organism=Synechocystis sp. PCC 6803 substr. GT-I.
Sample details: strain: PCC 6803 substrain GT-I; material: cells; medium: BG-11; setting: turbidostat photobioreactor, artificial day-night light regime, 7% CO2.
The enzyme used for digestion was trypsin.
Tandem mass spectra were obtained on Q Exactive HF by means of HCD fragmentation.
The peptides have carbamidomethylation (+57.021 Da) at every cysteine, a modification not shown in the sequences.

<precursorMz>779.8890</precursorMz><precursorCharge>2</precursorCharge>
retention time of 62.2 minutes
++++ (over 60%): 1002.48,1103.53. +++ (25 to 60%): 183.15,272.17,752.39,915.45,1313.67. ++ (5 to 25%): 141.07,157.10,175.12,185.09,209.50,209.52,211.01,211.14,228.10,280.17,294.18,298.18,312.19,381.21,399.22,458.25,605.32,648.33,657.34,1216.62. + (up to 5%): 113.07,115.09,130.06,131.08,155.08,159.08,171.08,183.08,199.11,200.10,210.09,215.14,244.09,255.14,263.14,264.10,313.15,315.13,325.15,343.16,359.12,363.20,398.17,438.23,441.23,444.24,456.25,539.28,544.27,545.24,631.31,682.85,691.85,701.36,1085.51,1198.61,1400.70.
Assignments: y(1) +R at 175.12, y(2) +P at 272.17, y(3) +W at 458.25, y(4) +F at 605.32, y(5) +F at 752.39, y(6) +Y at 915.45, y(7) +S at 1002.48, y(8) +T at 1103.53, y(9) +L at 1216.62, y(10) +P at 1313.67, y(10)²⁺ at 657.34, y(11) +S at 1400.70, b(2) +GT at 159.08, b(4) +SP at 343.16, b(5) +L at 456.25, y(2)-NH3 at 255.14, y(3)-NH3 at 441.23, y(8)-H2O at 1085.51, y(9)-H2O at 1198.61, y(10)-H2O²⁺ at 648.33, y(11)-H2O²⁺ at 691.85, b(2)-H2O at 141.07, b(3)-H2O at 228.10, b(4)-H2O at 325.15, b(5)-H2O at 438.23, b(6)-H2O at 539.28, a(2) at 131.08, internal SP-CO at 157.10, internal PL-CO at 183.15, internal SP at 185.09, internal PL at 211.14, internal LT at 215.14, internal SPL-H2O at 280.17, internal PLT-H2O at 294.18, internal SPL at 298.18, internal PLT at 312.19, internal SYF at 398.17, internal TSPL at 399.22, internal SYFF at 545.24
Shortlist:
- GTSPLTSYFFWPR (confidence 99%)
Modified residues: none
Share of listed intensity explained: 88%
Backbone bonds with an ion: 11 of 12
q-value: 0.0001
Protein match: Probable small ribosomal subunit protein cS23 (slr0923, Q55385)
Position in protein: 36-48
Species: Synechocystis sp.